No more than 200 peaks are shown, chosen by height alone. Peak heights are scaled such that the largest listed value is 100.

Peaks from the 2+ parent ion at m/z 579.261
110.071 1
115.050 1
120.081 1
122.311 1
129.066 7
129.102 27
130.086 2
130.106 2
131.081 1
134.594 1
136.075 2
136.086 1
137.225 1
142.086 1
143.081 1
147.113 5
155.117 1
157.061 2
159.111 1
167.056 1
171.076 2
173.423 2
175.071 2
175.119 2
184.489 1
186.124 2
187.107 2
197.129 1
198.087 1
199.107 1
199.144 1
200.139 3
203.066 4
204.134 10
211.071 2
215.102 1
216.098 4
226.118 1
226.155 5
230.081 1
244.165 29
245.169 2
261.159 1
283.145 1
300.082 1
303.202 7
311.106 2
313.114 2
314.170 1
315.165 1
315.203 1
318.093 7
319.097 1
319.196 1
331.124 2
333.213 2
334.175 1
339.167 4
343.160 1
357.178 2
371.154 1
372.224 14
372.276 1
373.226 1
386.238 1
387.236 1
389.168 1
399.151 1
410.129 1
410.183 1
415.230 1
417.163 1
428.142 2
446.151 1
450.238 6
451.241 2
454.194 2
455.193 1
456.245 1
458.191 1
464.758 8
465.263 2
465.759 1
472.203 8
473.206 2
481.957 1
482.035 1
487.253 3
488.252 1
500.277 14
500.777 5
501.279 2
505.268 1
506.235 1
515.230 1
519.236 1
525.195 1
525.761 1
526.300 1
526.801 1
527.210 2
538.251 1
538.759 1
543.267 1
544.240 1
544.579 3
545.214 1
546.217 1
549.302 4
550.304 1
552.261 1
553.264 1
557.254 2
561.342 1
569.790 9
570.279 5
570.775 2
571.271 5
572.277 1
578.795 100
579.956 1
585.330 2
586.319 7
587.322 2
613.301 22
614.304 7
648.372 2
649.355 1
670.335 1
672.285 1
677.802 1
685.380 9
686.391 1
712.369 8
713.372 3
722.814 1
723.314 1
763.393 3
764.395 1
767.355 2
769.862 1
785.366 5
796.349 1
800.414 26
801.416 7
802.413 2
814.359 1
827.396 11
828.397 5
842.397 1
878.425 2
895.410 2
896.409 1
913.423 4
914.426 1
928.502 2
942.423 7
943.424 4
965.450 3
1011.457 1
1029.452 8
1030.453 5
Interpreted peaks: 129.07 -> b2, 129.10 -> y1-H2O, 130.09 -> y1-NH3, 130.11 -> y1-H2O isotope, 136.08 -> immonium Y, 147.11 -> y1, 186.12 -> y2-H2O, 187.11 -> y2-NH3, 198.09 -> b3-H2O, 204.13 -> y2, 216.10 -> b3, 300.08 -> int. SDD-H2O, 303.20 -> y3, 313.11 -> b4-H2O, 318.09 -> int. SDD, 319.10 -> int. SDD isotope, 331.12 -> b4, 386.24 -> y4-CH4SO, 417.16 -> int. SDDV, 428.14 -> b5-H2O, 446.15 -> b5, 450.24 -> y4, 451.24 -> y4 isotope, 515.23 -> y9++, 527.21 -> b6-H2O, 545.21 -> b6, 546.22 -> b6 isotope, 549.30 -> y5-CH4SO, 550.30 -> y5-CH4SO isotope, 613.30 -> y5, 614.30 -> y5 isotope, 648.37 -> y6-CH4SO, 712.37 -> y6, 713.37 -> y6 isotope, 763.39 -> y7-CH4SO, 764.40 -> y7-CH4SO isotope, 827.40 -> y7, 828.40 -> y7 isotope, 878.43 -> y8-CH4SO, 942.42 -> y8, 943.42 -> y8 isotope, 965.45 -> y9-CH4SO, 1029.45 -> y9, 1030.45 -> y9 isotope
Call: GASDDVYM[Oxidation]VGK
Match probability: 0.99
Monoisotopic mass: 1156.5070 Da; Share of listed intensity explained: 33%; Measured neutral mass: 1156.507 Da; Stretches of unproven order: G1-A2

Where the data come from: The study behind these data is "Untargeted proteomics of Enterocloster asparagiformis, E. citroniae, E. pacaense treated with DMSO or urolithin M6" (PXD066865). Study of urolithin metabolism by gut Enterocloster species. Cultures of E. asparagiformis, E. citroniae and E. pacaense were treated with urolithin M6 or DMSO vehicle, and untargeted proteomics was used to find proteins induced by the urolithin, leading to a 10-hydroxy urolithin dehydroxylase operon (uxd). Recorded for this sample: material: cell lysate; treatment: vehicle (DMSO); time: 4 h. For digestion, trypsin was used. Instrument = Orbitrap Fusion.